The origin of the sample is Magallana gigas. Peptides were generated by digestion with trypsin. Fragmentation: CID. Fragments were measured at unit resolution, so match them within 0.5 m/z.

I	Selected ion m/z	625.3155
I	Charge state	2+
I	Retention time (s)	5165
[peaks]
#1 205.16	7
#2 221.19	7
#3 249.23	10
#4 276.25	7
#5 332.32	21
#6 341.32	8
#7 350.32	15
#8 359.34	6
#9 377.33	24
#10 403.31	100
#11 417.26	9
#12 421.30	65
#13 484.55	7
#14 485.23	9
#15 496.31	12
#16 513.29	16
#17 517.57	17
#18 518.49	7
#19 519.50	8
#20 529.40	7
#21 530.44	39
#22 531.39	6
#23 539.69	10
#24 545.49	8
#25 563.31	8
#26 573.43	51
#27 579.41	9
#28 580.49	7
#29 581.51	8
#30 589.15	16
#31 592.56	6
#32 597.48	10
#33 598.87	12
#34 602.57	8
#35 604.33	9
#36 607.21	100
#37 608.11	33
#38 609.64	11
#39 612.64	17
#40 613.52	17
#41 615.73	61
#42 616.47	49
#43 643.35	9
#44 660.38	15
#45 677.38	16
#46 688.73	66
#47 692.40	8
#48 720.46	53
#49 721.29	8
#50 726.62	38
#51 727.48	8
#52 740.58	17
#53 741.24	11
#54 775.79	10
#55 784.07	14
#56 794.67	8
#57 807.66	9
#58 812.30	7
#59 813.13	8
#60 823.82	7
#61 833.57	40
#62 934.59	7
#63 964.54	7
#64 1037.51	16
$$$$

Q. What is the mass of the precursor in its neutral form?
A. 1248.616 Da = 2 × (m/z − 1.00728).

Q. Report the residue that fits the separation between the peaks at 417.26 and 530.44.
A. Measured gap 113.18 versus residue mass 113.08: a match to leucine or isoleucine (L/I).

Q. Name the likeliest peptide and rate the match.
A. {"GNNMLFPESIK": "firm"}

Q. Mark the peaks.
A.
417.26  b4
513.29  b5-NH3
530.44  b5
531.39  b5 M+1
573.43  y5
616.47  precursor-H2O++
660.38  b6-NH3
677.38  b6
720.46  y6
721.29  y6 M+1
833.57  y7
964.54  y8

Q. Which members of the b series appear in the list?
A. b4, b5 and b6.

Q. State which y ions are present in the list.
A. y5, y6, y7 and y8.